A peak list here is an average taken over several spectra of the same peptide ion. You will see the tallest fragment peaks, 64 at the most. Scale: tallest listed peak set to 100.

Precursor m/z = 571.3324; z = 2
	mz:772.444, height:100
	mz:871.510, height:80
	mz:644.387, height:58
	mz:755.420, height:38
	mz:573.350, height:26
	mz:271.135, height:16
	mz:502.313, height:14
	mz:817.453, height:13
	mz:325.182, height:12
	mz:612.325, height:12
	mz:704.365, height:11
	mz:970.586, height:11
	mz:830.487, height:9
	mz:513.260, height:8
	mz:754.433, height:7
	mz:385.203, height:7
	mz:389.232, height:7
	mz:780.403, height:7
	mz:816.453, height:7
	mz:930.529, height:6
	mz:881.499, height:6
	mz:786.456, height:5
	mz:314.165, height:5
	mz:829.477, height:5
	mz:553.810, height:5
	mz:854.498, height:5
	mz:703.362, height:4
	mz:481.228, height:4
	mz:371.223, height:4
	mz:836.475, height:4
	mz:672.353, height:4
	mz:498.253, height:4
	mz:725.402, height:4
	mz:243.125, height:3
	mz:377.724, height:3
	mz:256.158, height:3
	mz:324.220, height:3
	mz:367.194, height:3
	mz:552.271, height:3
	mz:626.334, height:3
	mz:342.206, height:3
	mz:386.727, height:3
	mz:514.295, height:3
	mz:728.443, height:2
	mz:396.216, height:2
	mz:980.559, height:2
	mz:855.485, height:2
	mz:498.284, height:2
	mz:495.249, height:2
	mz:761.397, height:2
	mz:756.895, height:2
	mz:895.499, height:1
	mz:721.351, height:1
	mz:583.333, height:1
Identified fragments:
  243.13 internal LE
  256.16 internal AAL
  271.14 b3
  314.17 internal ALE
  371.22 y3-H2O
  377.72 y7-H2O++
  385.20 internal AALE
  386.73 y7++
  389.23 y3
  481.23 b5-NH3
  498.25 b5
  502.31 y4
  552.27 b6-NH3
  573.35 y5
  644.39 y6
  754.43 y7-H2O
  755.42 y7-NH3
  772.44 y7
  871.51 y8
  970.59 y9
Leading candidate: GNVVQAALEIK
Probability correct: 0.99
Modified residues: none
Formula: C50H88N14O16
Monoisotopic mass: 1140.6503 Da
Bonds covered: 7 of 10
Residues whose order the peaks leave open: G1-N2, E9-K11

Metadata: Taxon: Zea mays. The spectra were recorded with CID fragmentation.